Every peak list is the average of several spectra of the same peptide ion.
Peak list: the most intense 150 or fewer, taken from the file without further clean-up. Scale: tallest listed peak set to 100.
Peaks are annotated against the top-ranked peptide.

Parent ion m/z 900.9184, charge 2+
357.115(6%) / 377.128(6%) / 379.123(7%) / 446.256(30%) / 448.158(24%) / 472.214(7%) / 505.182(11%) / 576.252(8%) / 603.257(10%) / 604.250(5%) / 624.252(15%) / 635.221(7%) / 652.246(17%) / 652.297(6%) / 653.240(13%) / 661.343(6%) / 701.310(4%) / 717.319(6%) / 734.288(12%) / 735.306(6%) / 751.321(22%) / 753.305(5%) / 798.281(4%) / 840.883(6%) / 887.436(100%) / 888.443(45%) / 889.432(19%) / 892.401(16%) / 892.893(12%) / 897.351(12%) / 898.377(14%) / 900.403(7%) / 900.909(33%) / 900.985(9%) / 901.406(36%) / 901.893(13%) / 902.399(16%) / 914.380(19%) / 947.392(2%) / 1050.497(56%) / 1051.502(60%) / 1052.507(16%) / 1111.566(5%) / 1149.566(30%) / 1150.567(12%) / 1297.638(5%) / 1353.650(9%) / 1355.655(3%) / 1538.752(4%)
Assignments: 887.44 y8 | 1051.50 y9 13C | 1050.50 y9 | 888.44 y8 13C | 901.41 parent^2 13C | 900.91 parent^2 | 1149.57 y10 | 446.26 y4 | 448.16 b4 | 751.32 b7 | 889.43 y8 13C2 | 914.38 b8 | 652.25 b6 | 902.40 parent^2 13C3 | 1052.51 y9 13C2 | 892.40 parent-17^2 | 624.25 a6 | 653.24 b6 13C | 901.89 parent^2 13C2 | 897.35 b8-17 | 734.29 b7-17 | 892.89 parent-17^2 13C | 1150.57 y10 13C | 505.18 b5 | 1353.65 y12 | 635.22 b6-17 | 377.13 b3 | 661.34 y6
Matches:
* MMNAGFVYPENTPTTK 99%
Modified residues: none; Molecular formula: C79H121N19O25S2; Monoisotopic mass: 1799.8222 Da; Share of listed intensity explained: 84%; Order not shown by the fragments: M1-N3, P9-E10, N11-T12, P13-K16

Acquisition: The biological material was derived from Zea mays. MS/MS fragmentation: CID.